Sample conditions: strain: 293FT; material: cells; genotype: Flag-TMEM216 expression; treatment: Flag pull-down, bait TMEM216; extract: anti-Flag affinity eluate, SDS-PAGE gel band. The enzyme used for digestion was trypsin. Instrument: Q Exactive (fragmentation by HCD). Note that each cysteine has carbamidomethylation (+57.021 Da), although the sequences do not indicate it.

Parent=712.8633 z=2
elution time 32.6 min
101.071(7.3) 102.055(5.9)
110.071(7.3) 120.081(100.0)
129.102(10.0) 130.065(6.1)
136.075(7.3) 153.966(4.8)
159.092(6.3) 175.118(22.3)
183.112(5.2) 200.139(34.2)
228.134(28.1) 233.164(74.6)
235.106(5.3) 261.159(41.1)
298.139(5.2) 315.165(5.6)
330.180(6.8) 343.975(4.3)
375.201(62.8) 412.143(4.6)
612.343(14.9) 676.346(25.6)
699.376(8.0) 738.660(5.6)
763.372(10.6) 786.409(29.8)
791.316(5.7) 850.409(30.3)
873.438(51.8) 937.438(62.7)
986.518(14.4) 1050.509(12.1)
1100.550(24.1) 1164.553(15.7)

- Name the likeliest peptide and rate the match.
  FLNLSSSPSM[Oxidation]AVR (99%)

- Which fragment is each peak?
  120.081 = immonium F; 175.118 = y(1); 200.139 = LN-CO internal; 228.134 = LN internal; 233.164 = a(2); 261.159 = b(2); 315.165 = NLS internal; 375.201 = b(3); 612.343 = y(6)-CH4SO; 676.346 = y(6); 699.376 = y(7)-CH4SO; 763.372 = y(7); 786.409 = y(8)-CH4SO; 850.409 = y(8); 873.438 = y(9)-CH4SO; 937.438 = y(9); 986.518 = y(10)-CH4SO; 1050.509 = y(10); 1164.553 = y(11)

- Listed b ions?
  b2 and b3.

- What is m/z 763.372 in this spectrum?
  Peak at m/z 763.372, assigned y(7): the last 7 residues (SPSMAVR), charge 1+.

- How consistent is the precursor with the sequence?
  Calc. m/z 712.8638, error -0.6 ppm.

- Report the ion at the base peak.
  m/z 120.081 is assigned as immonium F, that is, the immonium ion of phenylalanine.